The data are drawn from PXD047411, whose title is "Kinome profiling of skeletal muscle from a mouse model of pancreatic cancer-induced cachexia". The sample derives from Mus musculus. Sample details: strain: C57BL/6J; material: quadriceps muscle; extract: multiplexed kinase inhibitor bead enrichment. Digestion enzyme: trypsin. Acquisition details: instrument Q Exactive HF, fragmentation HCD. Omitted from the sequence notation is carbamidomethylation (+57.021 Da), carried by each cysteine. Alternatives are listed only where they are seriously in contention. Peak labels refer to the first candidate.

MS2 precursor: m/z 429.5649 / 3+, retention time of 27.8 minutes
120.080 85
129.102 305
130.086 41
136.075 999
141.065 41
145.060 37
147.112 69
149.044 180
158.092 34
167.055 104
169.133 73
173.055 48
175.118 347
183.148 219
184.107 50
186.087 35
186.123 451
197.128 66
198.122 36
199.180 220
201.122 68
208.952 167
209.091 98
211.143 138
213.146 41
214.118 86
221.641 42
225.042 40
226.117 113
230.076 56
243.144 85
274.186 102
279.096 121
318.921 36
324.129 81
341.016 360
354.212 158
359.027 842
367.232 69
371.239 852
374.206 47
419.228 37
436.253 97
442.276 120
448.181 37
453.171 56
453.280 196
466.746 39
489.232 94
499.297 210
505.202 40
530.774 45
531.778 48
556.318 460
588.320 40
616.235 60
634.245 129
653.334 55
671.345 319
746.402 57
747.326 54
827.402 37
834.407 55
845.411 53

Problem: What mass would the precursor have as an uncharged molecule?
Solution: Using (m/z − 1.00728) × 3, the mass is 1285.673 Da.

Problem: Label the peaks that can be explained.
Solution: 175.118 is y1 +R, 274.186 is y2 +V, 371.239 is y3 +P, 186.123 is y3^2, 442.276 is y4 +A, 221.641 is y4^2, 499.297 is y5 +G, 556.318 is y6 +G, 671.345 is y7 +D, 834.407 is y8 +Y, 243.144 is b2 +NK, 453.280 is b4 +PI, 845.411 is b8, 158.092 is y1-17, 354.212 is y3-17, 653.334 is y7-18, 226.117 is b2-17, 436.253 is b4-17, 827.402 is b8-18, 145.060 is internal-DG-28, 169.133 is internal-PV-28, 173.055 is internal-DG, 183.148 is internal-PI-28, 186.087 is internal-GGA, 197.128 is internal-PV, 211.143 is internal-PI, 230.076 is internal-DGG, 279.096 is internal-YD, 374.206 is internal-PIY, 489.232 is internal-PIYD, 136.075 is Imm-Y

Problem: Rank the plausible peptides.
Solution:
1. NKPIYDGGAPVR, probability 0.99